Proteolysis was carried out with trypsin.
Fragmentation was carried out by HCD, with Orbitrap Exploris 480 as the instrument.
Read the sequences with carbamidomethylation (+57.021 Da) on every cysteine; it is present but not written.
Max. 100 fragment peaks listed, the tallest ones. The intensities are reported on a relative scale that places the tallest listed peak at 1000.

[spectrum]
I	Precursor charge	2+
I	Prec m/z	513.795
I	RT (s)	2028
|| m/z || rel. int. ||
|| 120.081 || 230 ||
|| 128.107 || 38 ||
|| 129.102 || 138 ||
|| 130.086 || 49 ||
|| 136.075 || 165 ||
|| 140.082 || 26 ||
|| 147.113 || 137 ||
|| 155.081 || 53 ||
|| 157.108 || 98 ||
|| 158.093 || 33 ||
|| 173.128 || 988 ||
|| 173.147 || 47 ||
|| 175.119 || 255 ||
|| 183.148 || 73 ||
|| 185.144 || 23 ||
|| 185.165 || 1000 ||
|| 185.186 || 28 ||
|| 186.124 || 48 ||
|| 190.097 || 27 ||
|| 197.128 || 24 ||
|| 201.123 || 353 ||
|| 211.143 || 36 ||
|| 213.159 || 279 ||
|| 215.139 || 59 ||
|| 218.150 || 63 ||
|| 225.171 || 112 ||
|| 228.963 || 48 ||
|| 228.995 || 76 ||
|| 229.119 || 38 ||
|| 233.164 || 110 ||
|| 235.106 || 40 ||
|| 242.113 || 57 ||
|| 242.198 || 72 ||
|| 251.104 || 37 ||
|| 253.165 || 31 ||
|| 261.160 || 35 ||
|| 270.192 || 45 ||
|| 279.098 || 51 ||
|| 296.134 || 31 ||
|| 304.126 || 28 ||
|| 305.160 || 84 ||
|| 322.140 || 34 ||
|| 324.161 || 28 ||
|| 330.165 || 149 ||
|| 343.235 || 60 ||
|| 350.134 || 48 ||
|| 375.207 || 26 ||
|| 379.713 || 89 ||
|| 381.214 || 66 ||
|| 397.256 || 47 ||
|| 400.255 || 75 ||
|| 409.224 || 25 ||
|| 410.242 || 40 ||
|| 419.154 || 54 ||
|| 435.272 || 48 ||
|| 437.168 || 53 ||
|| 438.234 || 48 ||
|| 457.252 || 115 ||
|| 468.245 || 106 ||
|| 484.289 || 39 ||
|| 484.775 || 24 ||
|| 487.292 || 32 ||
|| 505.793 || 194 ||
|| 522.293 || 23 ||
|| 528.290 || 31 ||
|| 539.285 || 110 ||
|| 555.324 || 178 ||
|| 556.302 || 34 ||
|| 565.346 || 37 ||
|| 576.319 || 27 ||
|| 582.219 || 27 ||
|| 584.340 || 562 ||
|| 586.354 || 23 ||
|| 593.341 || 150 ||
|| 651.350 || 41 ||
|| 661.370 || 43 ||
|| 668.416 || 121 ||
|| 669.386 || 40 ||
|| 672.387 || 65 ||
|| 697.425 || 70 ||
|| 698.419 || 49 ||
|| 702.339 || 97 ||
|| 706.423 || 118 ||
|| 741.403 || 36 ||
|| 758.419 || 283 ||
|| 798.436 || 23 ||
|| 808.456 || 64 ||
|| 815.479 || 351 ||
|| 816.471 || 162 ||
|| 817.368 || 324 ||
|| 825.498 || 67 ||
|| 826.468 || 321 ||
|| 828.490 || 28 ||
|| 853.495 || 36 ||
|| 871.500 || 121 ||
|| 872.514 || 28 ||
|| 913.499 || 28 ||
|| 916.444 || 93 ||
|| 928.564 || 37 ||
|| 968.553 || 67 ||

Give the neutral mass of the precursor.
Mass (neutral) 1025.575 Da, computed as (m/z − 1.00728) × 2.

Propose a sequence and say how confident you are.
TVEIPSGPVK
Estimated confidence: firm, 99%
Close rivals: none

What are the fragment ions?
y1 at 147.113, y3 at 343.235, y4 at 400.255, y5 at 487.292, y6 at 584.340, y7 at 697.425, y8 at 826.468, b2 at 201.123, b3 at 330.165, y1-H2O at 129.102, y1-NH3 at 130.086, y8-H2O at 808.456, b5-H2O at 522.293, a2 at 173.128, internal PSG at 242.113, internal PSGPV at 438.234
Likely interfering peptide: RLPPEIFR (2+), giving y1 at 175.119, b2 at 270.192, y3 at 435.272, b5 at 593.341, y5 at 661.370, b6 at 706.423, y6 at 758.419, b7 at 853.495, y7 at 871.500